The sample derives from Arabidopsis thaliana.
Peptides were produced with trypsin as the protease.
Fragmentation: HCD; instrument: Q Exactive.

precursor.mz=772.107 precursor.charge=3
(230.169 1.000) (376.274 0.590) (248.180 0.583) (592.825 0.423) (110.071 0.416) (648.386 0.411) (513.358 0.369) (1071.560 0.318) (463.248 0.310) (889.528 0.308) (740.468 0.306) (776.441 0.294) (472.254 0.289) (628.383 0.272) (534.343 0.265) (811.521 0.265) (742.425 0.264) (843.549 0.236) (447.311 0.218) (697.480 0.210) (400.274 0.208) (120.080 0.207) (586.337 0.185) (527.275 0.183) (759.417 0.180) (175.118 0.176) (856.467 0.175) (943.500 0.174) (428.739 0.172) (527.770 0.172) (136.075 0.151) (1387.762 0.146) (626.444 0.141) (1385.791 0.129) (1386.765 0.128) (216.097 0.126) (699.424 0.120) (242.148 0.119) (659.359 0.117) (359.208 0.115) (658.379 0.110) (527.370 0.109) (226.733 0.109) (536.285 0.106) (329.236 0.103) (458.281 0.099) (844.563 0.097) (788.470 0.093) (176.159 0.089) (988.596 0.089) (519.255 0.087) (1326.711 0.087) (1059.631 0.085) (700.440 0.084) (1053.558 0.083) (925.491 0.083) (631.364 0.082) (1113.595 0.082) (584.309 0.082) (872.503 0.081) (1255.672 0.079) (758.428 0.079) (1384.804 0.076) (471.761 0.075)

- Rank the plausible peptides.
  [+229.1629]-AVIN[+0.9840]NNSQLAAVLQNSAK[+229.1629] (fairly confident)

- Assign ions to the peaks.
  230.17: whole tag
376.27: y1+
648.39: y4+
513.36: b3+
1071.56: b8+
889.53: y6+
776.44: y5+
628.38: b4+
534.34: y3+
742.43: b5+
447.31: y2+
400.27: b2+
759.42: y5-NH3+
856.47: b6+
943.50: b7+
242.15: internal-AAV
988.60: y7+
1326.71: b11+
1059.63: y8+
1053.56: b8-H2O+
925.49: b7-H2O+
631.36: y4-NH3+
872.50: y6-NH3+
1255.67: b10+
758.43: y5-H2O+

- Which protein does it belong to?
  La-related protein 6B (LARP6B, O80567), residues 241 to 258 (not unique: other genes encoding it, 2).

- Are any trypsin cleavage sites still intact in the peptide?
  No site was missed.